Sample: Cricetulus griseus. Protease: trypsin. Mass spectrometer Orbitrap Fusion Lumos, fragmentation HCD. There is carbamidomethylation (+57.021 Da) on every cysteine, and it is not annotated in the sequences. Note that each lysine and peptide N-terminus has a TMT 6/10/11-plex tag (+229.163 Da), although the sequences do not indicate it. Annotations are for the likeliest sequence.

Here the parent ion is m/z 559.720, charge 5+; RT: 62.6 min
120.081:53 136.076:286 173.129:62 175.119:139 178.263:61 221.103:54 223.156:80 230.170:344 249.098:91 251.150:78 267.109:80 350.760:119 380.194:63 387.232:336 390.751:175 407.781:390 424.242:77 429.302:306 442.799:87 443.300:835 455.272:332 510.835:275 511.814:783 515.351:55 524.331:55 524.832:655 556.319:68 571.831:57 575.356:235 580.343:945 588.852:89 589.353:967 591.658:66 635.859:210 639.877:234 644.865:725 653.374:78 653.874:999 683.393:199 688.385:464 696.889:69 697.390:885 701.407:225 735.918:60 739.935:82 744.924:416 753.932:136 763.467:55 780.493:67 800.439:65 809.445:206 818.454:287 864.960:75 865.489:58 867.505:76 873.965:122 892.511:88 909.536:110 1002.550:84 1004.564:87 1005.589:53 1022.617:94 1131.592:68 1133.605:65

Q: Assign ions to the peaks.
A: 175.119 -> y1 | 780.493 -> y4 | 390.751 -> y4²⁺ | 909.536 -> y5 | 455.272 -> y5²⁺ | 1022.617 -> y6 | 511.814 -> y6²⁺ | 580.343 -> y7²⁺ | 387.232 -> y7³⁺ | 644.865 -> y8²⁺ | 701.407 -> y9²⁺ | 744.924 -> y10²⁺ | 809.445 -> y11²⁺ | 873.965 -> y12²⁺ | 350.760 -> b2²⁺ | 407.781 -> b3²⁺ | 443.300 -> b4²⁺ | 524.832 -> b5²⁺ | 589.353 -> b6²⁺ | 653.874 -> b7²⁺ | 697.390 -> b8²⁺ | 753.932 -> b9²⁺ | 818.454 -> b10²⁺ | 591.658 -> b11³⁺ | 515.351 -> y2-NH3 | 763.467 -> y4-NH3 | 892.511 -> y5-NH3 | 1005.589 -> y6-NH3 | 571.831 -> y7-NH3²⁺ | 635.859 -> y8-H2O²⁺ | 735.918 -> y10-H2O²⁺ | 800.439 -> y11-H2O²⁺ | 864.960 -> y12-H2O²⁺ | 688.385 -> b8-H2O²⁺ | 556.319 -> p-NH3⁵⁺ | 223.156 -> internal HL-CO | 249.098 -> internal EH-H2O | 251.150 -> internal HL | 267.109 -> internal EH | 380.194 -> internal LEH | 120.081 -> F immonium | 136.076 -> Y immonium | 230.170 -> tag ion

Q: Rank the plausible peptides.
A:
- LKNAYEESLEHLETFKR - high